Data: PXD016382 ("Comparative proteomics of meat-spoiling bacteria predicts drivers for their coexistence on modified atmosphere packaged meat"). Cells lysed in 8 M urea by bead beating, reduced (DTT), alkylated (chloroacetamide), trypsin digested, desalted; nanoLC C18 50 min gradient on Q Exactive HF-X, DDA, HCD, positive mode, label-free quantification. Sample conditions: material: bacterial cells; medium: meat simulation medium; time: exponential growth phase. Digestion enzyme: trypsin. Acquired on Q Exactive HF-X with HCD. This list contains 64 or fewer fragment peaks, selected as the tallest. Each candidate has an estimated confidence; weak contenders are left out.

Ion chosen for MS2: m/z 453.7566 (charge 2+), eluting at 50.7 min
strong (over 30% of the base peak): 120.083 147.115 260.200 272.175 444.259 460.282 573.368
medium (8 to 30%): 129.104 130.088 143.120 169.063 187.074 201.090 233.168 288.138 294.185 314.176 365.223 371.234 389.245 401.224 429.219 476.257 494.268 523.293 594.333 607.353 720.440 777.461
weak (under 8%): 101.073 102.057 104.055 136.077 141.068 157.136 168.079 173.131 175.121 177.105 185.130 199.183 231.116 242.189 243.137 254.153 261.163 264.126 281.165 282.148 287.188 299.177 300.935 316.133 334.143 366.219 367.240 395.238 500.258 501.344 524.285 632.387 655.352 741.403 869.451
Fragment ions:
147.115  y1 +K
260.200  y2 +L
389.245  y3 +E
460.282  y4 +A
573.368  y5 +L
287.188  y5^2
720.440  y6 +F
777.461  y7 +G
187.074  b2 +EG
334.143  b3 +F
129.104  y1-18
130.088  y1-17
242.189  y2-18
371.234  y3-18
169.063  b2-18
316.133  b3-18
429.219  b4-18
500.258  b5-18
102.057  a1
157.136  LA-28 internal
185.130  LA internal
201.090  AE internal
233.168  FL-28 internal
243.137  EL internal
261.163  FL internal
314.176  LAE internal
120.083  imm. F
Likeliest peptide: EGFLAELK (99%)
Monoisotopic mass: 905.4858 Da
Precursor error: +14.1 ppm
Explained intensity: 65%
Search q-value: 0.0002
Source protein: ABC transporter substrate-binding protein (RAK27_06780, A0AAW9JSW3)
Order taken from the database: none